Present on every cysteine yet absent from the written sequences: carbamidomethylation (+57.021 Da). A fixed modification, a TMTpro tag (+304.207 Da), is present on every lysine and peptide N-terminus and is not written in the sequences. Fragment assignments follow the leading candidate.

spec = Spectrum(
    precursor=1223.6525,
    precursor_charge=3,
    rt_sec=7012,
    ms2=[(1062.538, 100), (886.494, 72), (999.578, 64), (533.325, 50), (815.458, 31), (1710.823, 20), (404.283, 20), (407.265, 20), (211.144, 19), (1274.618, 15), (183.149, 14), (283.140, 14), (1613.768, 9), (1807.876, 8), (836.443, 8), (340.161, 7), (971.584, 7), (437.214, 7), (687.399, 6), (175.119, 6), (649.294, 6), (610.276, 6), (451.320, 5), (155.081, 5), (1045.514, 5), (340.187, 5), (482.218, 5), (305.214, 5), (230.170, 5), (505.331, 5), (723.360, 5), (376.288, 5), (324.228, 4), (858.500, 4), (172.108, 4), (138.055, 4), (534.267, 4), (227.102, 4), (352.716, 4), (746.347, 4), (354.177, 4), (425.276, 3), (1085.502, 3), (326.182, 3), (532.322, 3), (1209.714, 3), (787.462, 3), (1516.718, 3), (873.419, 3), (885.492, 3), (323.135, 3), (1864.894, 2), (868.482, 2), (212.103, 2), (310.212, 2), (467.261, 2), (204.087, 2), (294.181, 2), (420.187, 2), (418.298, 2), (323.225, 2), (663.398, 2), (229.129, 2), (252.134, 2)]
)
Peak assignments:
y1: 175.119
y3: 482.218
y4: 610.276
y5: 723.360
y6: 836.443
y8: 1062.538
y10: 1274.618
y13: 1516.718
y14: 1613.768
y15: 1710.823
y16: 1807.876
y17: 1864.894
b1: 404.283
b2: 533.325
b4: 687.399
b5: 815.458
b6: 886.494
b7: 999.578
b9: 1209.714
y8-NH3: 1045.514
b6-H2O: 868.482
a1: 376.288
a2: 505.331
a5: 787.462
a6: 858.500
a7: 971.584
int PG: 155.081
int IP-CO: 183.149
int IP: 211.144
int PGG: 212.103
int EP: 227.102
int GPP: 252.134
int PGQ: 283.140
int IPL: 324.228
int PGQG: 340.161
int PEL: 340.187
int PGQA: 354.177
int PLIT: 425.276
int PGQGP: 437.214
int PGQAI: 467.261
int PGQGPP: 534.267
tag ion: 305.214
Candidate peptides:
1. VEPGQAIPLITVPGQGPPPGGQPDPELLQFCR	near certain, 99%
Theoretical neutral mass: 3667.9357 Da; Precursor error: -0.0 ppm; Explained intensity: 87%; Cleavages seen: 19 of 31; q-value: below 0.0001; Source protein: Chondroitin sulfate proteoglycan 4 (Cspg4, Q8VHY0); Measured neutral mass: 3667.936 Da; Order not fixed by the main ion series: P3-G4, P8-L9, I10-Q15, G20-Q22, P23-D24, P25-E26, F30-C31

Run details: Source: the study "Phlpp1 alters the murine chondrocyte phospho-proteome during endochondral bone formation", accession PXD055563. The sample derives from Mus musculus. The proteins were cleaved with trypsin. Source instrument: Orbitrap Fusion Lumos.